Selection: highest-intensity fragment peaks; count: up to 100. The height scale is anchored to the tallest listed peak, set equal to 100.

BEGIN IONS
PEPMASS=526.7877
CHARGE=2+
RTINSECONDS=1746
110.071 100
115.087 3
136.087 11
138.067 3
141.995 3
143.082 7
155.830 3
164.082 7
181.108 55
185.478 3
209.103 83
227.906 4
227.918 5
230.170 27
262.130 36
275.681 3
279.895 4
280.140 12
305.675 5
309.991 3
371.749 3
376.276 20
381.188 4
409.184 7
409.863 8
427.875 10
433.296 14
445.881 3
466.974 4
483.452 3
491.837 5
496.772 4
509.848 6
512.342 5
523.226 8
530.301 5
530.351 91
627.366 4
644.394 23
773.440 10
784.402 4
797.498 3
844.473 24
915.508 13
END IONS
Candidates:
- HAAENPGK(+229.16)	confident, 99%
Modified residues: a TMT 6/10/11-plex tag on K8 | Calculated mass: 1051.5613 Da | Error: -0.5 ppm | Protein: Heterogeneous nuclear ribonucleoprotein U (HNRNPU, Q00839) | Protein's organism: Homo sapiens | Stretches of unproven order: none
Peak annotations: y1 (376.28), y2 (433.30), y3 (530.35), y4 (644.39), y5 (773.44), y6 (844.47), y7 (915.51), b2 (209.10), b3 (280.14), b4 (409.18), b5 (523.23), y3-H2O (512.34), y4-NH3 (627.37), b3-H2O (262.13), a2 (181.11), a4 (381.19), int(AA-CO) (115.09), int(AA) (143.08), Imm-H (110.07), cleaved tag (230.17)

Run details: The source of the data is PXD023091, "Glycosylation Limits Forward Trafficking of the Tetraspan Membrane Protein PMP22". Organism: Homo sapiens. The sample was digested using trypsin. The experiment used HCD for fragmentation.